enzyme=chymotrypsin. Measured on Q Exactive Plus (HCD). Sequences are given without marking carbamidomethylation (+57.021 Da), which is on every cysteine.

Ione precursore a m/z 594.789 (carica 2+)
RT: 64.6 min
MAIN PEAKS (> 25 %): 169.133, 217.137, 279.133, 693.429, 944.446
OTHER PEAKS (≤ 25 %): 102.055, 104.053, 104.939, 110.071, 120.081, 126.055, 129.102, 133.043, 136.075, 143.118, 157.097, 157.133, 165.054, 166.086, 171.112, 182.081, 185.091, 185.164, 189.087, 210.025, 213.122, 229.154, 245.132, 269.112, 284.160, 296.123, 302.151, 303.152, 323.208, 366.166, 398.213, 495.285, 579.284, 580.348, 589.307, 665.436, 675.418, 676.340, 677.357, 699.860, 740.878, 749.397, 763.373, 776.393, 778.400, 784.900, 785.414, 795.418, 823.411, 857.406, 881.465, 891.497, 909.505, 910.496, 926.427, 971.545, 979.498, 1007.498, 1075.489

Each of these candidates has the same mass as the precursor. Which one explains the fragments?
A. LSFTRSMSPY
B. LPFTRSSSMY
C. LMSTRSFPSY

Answer: C (LMSTRSFPSY). Matches (b and y ions) = 6 for A, 3 for B and 11 for C.

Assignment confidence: almost certain, 99%
Fragment matches:
y8	944.446
a2	217.137
b7	823.411
y3	366.166
y1	182.081
a7	795.418
imm. Y	136.075
y9	1075.489
imm. F	120.081
b2	245.132
b9	1007.498
imm. M	104.053
y2	269.112
a9	979.498
y8-H2O	926.427
b6	676.340
y7	857.406
b5	589.307